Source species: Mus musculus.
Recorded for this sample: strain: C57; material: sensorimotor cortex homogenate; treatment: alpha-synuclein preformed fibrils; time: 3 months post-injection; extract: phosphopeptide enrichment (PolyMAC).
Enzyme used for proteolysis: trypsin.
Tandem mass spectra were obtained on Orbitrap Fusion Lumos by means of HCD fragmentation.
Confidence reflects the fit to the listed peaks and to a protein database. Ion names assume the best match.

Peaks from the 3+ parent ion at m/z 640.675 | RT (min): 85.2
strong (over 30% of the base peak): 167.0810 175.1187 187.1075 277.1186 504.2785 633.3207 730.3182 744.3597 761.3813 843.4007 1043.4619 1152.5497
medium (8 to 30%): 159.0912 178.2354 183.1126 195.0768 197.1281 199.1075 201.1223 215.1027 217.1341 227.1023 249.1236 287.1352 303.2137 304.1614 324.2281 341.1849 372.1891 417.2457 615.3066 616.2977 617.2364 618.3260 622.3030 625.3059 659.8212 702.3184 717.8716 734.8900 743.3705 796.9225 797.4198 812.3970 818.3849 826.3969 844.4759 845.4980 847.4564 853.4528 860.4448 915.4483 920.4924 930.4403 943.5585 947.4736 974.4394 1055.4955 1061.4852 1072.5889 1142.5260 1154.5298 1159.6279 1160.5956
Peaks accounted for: y1 +R at 175.12, y2 +K at 303.21, y5 +AED at 618.33, y7 +IL at 844.48, y8 +V at 943.56, y9 +E at 1072.59, y10 +S at 1159.63, y13^2 +GAF at 717.87, y15^2 +GT at 796.92, y16^2 +L at 853.45, b2 +DV at 215.10, b8 at 761.38, b8-H2O at 743.37, a2 at 187.11, GTGA internal at 287.14, y15^2 iso1 at 797.42
Candidates:
- DVLGTGAFSEVILAEDKR 99%
Share of listed intensity explained: 30%
Cleavages seen: 10 of 17
Protein's organism: Mus musculus
Measured neutral mass: 1919.003 Da